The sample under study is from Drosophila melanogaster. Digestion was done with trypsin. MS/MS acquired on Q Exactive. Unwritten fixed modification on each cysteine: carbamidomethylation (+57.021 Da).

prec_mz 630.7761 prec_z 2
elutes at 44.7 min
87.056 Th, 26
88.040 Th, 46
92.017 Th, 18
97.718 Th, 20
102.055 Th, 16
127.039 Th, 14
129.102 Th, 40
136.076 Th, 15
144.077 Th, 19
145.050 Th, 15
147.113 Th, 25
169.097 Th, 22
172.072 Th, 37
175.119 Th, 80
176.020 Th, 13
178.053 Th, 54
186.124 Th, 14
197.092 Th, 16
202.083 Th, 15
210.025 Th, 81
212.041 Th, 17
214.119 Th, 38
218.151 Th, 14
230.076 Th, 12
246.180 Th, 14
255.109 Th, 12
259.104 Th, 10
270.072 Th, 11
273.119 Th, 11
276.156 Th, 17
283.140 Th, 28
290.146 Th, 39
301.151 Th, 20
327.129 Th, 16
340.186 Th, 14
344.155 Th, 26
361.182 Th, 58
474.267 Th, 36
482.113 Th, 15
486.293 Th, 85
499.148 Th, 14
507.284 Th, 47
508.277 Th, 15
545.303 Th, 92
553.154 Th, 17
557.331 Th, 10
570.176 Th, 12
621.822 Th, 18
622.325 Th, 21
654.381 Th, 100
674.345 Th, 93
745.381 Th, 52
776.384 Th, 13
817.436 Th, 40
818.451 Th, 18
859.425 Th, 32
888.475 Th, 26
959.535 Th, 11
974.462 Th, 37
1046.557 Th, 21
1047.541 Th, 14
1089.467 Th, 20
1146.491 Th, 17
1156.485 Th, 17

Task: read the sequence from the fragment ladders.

The precursor's neutral mass is 1259.538 Da, given m/z 630.7761 and charge 2+.

y series (read from the C-terminus; start 19.018, water plus a proton):
y1 175.119: +156.101 = R
y2 290.146: +115.027 = D
y3 361.182: +71.036 = A
y4 474.267: +113.085 = L/I
y5 545.303: +71.036 = A
y6 674.345: +129.042 = E
y7 745.381: +71.036 = A
y8 859.425: +114.044 = N
y(n) 1146.491: +287.066 = a gap (residues unknown)
Between the last y ion and the whole peptide (MH+): 114.05 = N

These steps get as far as N(287.066 Da)NAEALADR, leaving the gaps open. Mass does not tell L from I, so L stands for either.

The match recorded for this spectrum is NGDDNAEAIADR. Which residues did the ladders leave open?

- GDD: calculated 287.075, observed 287.066
Total: 1259.538 Da calculated, 1259.538 Da from the precursor.

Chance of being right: 0.99
Explained peaks:
- 87.06: a1
- 88.04: imm D
- 102.06: imm E
- 144.08: a2
- 172.07: b2
- 175.12: y1
- 259.10: a3
- 270.07: b3-NH3
- 273.12: y2-NH3
- 290.15: y2
- 344.16: y3-NH3
- 361.18: y3
- 474.27: y4
- 545.30: y5
- 570.18: b6-NH3
- 674.35: y6
- 745.38: y7
- 859.43: y8
- 1146.49: y11